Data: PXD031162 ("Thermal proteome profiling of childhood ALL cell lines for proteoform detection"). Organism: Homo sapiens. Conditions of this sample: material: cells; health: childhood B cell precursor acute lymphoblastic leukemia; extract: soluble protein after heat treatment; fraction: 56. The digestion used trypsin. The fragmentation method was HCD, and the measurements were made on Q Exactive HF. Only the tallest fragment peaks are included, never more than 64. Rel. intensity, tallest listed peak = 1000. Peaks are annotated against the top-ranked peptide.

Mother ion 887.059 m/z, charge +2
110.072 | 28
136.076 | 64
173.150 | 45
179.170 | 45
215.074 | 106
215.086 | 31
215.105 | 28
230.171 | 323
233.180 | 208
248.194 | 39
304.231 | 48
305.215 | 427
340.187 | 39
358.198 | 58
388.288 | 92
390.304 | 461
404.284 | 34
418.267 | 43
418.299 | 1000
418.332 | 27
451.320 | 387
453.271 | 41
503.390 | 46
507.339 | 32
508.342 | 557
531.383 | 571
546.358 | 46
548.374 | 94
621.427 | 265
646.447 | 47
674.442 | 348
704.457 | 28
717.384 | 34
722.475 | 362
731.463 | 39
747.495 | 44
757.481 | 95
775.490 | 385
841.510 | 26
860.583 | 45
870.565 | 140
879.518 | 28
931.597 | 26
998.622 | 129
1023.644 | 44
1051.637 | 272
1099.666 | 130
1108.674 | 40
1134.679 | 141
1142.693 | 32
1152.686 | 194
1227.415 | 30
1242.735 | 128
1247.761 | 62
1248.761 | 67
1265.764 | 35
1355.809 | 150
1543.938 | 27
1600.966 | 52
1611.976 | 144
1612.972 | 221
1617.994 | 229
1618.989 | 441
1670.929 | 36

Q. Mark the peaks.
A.
451.320	y(1) +K(tmtpro)
508.342	y(2) +G
621.427	y(3) +L
722.475	y(4) +T
998.622	y(6) +LY
1099.666	y(7) +T
1242.735	y(8) +E(me)
1355.809	y(9) +L
418.299	b(1) +(tmtpro)-I
531.383	b(2) +L
674.442	b(3) +E(me)
775.490	b(4) +T
1051.637	b(6) +LY
1152.686	b(7) +T
1265.764	b(8) +L
704.457	y(4)-18
757.481	b(4)-18
870.565	b(5)-18
1134.679	b(7)-18
1247.761	b(8)-18
390.304	a(1)
503.390	a(2)
646.447	a(3)
747.495	a(4)
1023.644	a(6)
340.187	int. LE(me)T-18
358.198	int. LE(me)T
136.076	imm(Y)
305.215	intact tag
1248.761	b(8)-18 M+1

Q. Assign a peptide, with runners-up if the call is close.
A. (tmtpro)-ILE(me)TLYTLGK(tmtpro)
Confidence: 0.90

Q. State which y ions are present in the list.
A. y1, y2, y3, y4, y6, y7, y8 and y9.

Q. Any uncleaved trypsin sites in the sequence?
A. No.